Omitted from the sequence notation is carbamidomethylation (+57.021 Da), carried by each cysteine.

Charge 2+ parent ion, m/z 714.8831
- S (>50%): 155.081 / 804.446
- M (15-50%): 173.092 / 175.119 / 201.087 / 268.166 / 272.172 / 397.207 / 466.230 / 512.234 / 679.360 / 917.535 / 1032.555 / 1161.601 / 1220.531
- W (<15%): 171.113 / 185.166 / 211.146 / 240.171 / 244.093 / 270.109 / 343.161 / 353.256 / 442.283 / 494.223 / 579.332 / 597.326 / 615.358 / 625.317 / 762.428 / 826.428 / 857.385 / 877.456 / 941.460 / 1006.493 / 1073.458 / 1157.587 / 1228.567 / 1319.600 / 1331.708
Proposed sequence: PGLEDLPQHGLPR
Conf.: high, 99%
Mods: none
Elemental formula: C63H101N19O19
Calculated mass: 1427.7521 Da
Precursor mass error: -0.3 ppm
Intensity explained: 65%
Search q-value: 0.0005
Termini: one end was not made by the enzyme
Peak assignments: 155.08 [b2]; 171.11 [internal GL]; 175.12 [y1]; 211.15 [internal LP]; 240.17 [a3]; 268.17 [b3]; 272.17 [y2]; 397.21 [b4]; 442.28 [y4]; 494.22 [b5-H2O]; 512.23 [b5]; 579.33 [y5]; 597.33 [a6]; 625.32 [b6]; 804.45 [y7]; 917.54 [y8]; 1032.56 [y9]; 1157.59 [b11]; 1161.60 [y10]; 1331.71 [y12]

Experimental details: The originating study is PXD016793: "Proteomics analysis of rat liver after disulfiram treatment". The sample was taken from Rattus norvegicus. The sample: strain: Sprague-Dawley; material: liver; treatment: disulfiram; dose: 100 mg/kg body weight; medium: standard diet; time: 12 weeks. The peptides result from digestion with trypsin. Measured on Q Exactive (HCD).